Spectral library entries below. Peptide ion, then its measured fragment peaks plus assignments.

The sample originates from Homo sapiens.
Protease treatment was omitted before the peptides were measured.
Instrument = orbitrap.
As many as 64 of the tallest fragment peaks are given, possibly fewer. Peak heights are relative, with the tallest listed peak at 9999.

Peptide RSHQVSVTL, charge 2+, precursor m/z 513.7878
1054.627;542,
877.464;2712 "b8-H2O",
842.698;520,
794.428;2302 "b7",
776.415;2937 "b7-H2O",
776.355;1294,
766.433;3156 "a7",
695.359;9691 "b6",
677.345;9999 "b6-H2O",
608.327;710 "b5",
588.804;454,
587.146;451,
580.331;691 "a5",
577.794;390,
548.321;792,
522.999;607,
509.259;3811 "b4",
462.163;396,
448.247;438,
383.720;391,
381.200;544 "b3",
374.715;459,
338.021;333,
334.185;405,
304.667;2346 "b5++",
294.406;331,
290.670;433,
255.634;168,
233.150;2876 "y2",
226.432;337,
216.858;277,
215.139;597 "y2-H2O",
211.811;296,
210.776;322,
201.124;351 "int VT",
187.145;314,
187.107;340 "int VS",
173.128;323 "int VT-CO",
166.988;1183,
162.222;308,
160.409;304,
159.077;336,
136.337;317,
136.076;400,
132.102;1243 "y1",
130.763;1423,
130.750;2715,
130.737;1339,
129.102;678,
119.665;327,
105.174;431,
101.798;267,
101.559;297,
100.448;248,
99.083;256,
86.097;2041 "immonium L/I",
85.034;260,
84.434;255,
83.680;1986,
83.673;469,
78.853;231,
74.061;1404 "immonium T",
72.081;1867 "immonium V"
P(correct): 0.99

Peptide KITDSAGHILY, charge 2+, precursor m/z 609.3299
1116.282;168,
1072.470;157,
1052.403;837,
1051.412;248,
1036.580;381 "b10",
1036.391;159,
986.810;173,
976.469;1223 "y9",
937.375;266,
923.491;2842 "b9",
895.498;1027 "a9",
810.409;9999 "b8",
809.330;138,
795.397;637,
793.384;671 "b8-NH3",
792.406;131 "b8-H2O",
791.308;195,
782.415;1976 "a8",
682.317;1405,
673.351;1271 "b7",
654.321;232,
618.799;118,
581.269;165,
569.231;840,
558.898;157,
556.921;497,
522.990;220,
518.203;135,
505.299;143,
439.739;143,
417.314;122,
406.210;126,
295.406;113,
295.165;583 "y2",
263.103;133,
242.186;164 "b2",
209.032;140,
205.097;103,
199.181;124,
197.165;344,
182.081;449 "y1",
166.086;422,
136.076;980 "immonium Y",
133.086;473,
130.763;436,
130.747;848,
130.739;112,
129.103;3056,
120.081;1279,
110.072;1089 "immonium H",
102.055;322,
101.071;105,
89.060;334,
86.097;2235 "immonium L/I"
P(correct): 0.99

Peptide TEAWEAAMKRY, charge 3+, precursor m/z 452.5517
1054.511;1373 "y8",
868.434;9999 "y7",
850.424;2705 "y7-H2O",
745.428;5707,
739.391;9110 "y6",
705.370;1544,
688.311;1950,
687.361;582,
668.354;4621 "y5",
648.374;3130,
628.378;644,
605.323;2313,
597.317;2329 "y4",
576.329;1008,
538.335;611,
535.290;4189,
529.309;1720,
527.301;623,
517.281;1019,
509.291;693,
474.282;880,
466.277;1198 "y3",
435.333;1252,
435.198;793,
430.248;1485,
396.260;844,
387.166;730 "int EAW",
375.133;787,
341.244;784,
338.183;623 "y2",
317.164;2817,
316.130;788,
299.208;840,
289.162;1178,
265.164;3405,
261.155;4370,
258.124;2427,
231.098;1931 "b2",
230.129;2436,
228.160;1056,
219.134;879,
213.087;634 "b2-H2O",
211.144;1247,
203.103;5385 "a2",
187.087;2499,
186.124;2162,
185.092;1062,
184.073;2309,
183.149;4047,
175.119;2134,
173.092;1040,
170.060;829,
168.065;1105,
159.092;5414 "immonium W",
155.081;902,
140.071;2854,
136.076;2005 "immonium Y",
132.102;639,
132.081;2276,
130.065;1775,
129.102;6313,
120.081;5366,
114.091;1982,
110.071;2149
P(correct): 0.99